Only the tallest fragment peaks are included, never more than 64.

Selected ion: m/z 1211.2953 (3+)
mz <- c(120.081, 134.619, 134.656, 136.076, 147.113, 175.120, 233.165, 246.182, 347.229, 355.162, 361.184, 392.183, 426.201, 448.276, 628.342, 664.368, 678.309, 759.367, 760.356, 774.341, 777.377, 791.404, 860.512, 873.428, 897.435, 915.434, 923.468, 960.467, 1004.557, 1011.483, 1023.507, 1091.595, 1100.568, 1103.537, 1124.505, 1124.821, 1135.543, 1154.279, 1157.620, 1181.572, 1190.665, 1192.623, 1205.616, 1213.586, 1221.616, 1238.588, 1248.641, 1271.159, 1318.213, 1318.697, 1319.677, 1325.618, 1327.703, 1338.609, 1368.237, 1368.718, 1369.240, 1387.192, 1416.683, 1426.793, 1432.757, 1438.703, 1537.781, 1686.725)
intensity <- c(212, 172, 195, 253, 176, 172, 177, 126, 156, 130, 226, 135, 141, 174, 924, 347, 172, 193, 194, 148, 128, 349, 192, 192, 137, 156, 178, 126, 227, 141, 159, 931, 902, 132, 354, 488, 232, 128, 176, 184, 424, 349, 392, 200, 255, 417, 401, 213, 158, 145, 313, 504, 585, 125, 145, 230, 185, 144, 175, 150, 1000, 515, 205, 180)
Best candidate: GDLQQQNITHIAIPQEAYNAVHVSGSPTTLTTVK [90%]
PTMs: none; Error: -0.0 ppm; Protein: Glutamine rich 1 (QRICH1, E1BTP9); Species: Gallus gallus; Neutral mass: 3630.864 Da
Ion assignments: 1432.757 [b13], 1091.595 [y11], 1100.568 [y21^2], 1327.703 [y13], 1190.665 [y12], 1248.641 [b11], 1205.616 [precursor-NH3^3], 1192.623 [y23^2], 664.368 [y13^2], 1319.677 [b12], 1221.616 [b22^2], 136.076 [imm(Y)], 1135.543 [b10], 1004.557 [y10], 1271.159 [b23^2], 860.512 [y8], 147.113 [y1], 448.276 [y4], 347.229 [y3], 1426.793 [y14], 1368.237 [y26^2], 426.201 [internal PQEA], 897.435 [b8], 1103.537 [b20^2], 355.162 [internal PQE], 246.182 [y2]

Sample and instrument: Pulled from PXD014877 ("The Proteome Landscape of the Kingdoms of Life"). Conditions of this sample: organism: Gallus gallus; fraction: high-pH fraction 7. Digestion of the proteins employed trypsin. MS/MS on Q Exactive, fragmentation by HCD.